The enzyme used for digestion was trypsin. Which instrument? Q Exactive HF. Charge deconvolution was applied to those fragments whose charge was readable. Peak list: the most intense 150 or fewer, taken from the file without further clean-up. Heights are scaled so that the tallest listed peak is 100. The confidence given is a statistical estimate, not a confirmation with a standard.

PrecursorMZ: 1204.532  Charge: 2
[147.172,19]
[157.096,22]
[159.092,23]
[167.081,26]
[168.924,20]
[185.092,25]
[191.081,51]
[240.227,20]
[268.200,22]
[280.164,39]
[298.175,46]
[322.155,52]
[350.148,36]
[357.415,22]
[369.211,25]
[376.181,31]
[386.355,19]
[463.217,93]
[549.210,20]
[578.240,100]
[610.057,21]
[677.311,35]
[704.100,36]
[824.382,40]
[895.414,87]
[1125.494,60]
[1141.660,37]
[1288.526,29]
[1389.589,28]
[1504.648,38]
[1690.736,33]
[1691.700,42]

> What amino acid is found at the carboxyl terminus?
Lysine, K.

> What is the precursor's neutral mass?
The calculation (m/z − 1.00728) × 2 returns 2407.049 Da.

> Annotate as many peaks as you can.
157.096 is int. PS-CO, 159.092 is Imm-W, 167.081 is int. PS-H2O, 185.092 is int. PS, 280.164 is int. PSL-H2O, 298.175 is int. PSL, 322.155 is a2, 350.148 is b2, 369.211 is int. PSLA, 376.181 is y4, 463.217 is y5, 578.240 is y6, 677.311 is y7, 824.382 is y8, 895.414 is y9, 1125.494 is y11, 1389.589 is y13, 1504.648 is y14, 1690.736 is y16

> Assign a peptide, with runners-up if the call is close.
YWPSLAGEDTYTEAFVDSGGDK
Probability: 0.99

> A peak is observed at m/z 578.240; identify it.
m/z 578.240 is due to y6, that is, the last 6 residues (DSGGDK), charge 1+.